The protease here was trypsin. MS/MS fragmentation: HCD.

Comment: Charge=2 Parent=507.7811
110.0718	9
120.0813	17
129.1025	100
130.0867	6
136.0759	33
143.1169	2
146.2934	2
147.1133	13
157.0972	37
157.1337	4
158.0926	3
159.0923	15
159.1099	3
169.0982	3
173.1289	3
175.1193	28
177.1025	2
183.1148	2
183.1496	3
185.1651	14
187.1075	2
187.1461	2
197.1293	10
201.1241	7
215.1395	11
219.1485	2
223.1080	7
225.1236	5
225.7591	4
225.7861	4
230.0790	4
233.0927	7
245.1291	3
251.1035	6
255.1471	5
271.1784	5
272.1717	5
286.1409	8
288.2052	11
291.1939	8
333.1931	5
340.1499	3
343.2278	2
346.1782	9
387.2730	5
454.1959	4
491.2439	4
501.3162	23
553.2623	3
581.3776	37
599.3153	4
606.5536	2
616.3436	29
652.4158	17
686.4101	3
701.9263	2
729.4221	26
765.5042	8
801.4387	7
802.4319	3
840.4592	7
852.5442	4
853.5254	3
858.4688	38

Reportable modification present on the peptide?
None to report.

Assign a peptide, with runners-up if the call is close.
GVELDNVLR
Chance of being right: 0.99

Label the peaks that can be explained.
| m/z | ion |
|---|---|
| 129.1025 | a2 |
| 157.0972 | b2 |
| 158.0926 | y1-NH3 |
| 175.1193 | y1 |
| 230.0790 | internal-DN |
| 271.1784 | y2-NH3 |
| 286.1409 | b3 |
| 288.2052 | y2 |
| 387.2730 | y3 |
| 501.3162 | y4 |
| 599.3153 | y5-NH3 |
| 616.3436 | y5 |
| 729.4221 | y6 |
| 840.4592 | b8 |
| 858.4688 | y7 |